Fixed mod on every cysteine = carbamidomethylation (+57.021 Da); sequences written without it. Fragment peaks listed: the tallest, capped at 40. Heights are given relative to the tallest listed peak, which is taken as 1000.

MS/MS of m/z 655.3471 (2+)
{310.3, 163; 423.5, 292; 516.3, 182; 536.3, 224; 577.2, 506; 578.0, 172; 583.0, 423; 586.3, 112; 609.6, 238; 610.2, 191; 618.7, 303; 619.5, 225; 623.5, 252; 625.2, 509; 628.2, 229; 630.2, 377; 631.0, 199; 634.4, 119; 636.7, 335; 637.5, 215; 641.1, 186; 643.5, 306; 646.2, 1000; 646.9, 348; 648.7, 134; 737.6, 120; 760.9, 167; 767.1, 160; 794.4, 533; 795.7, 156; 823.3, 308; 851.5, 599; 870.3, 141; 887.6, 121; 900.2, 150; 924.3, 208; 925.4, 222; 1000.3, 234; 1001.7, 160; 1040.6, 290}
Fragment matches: 310.3 = y2, 536.3 = y4, 623.5 = y5, 737.6 = y6, 794.4 = y7, 925.4 = y8, 1040.6 = y9, 577.2 = y10^2, 516.3 = b5, 887.6 = b9, 1000.3 = b10, 870.3 = b9-NH3, 646.2 = parent-H2O^2
Ranked matches:
#1 GVIDMGNSLIER(+6) (99%)
Modified residues: a heavy SILAC label on R12
Elemental formula: C48[13C]6H94N16O19S
Matched intensity: 37%
Cleavages seen: 9 of 11
Source protein: Spectrin alpha chain, non-erythrocytic 1 (Sptan1, P16546)
Organism: Mus musculus
Neutral mass: 1308.680 Da
Order not fixed by the main ion series: G1-V2, E11-R12

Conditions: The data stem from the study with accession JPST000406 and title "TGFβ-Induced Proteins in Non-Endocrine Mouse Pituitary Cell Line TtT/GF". Source species: Mus musculus. Conditions of this sample: strain: TtT/GF; material: cultured cells; silac mix: vehicle (light) and SB431542 TGFβ receptor I inhibitor (heavy); fraction: fraction 3. Enzyme: trypsin. Acquired on LTQ Orbitrap. Expect fragment mass errors of up to 0.5 m/z.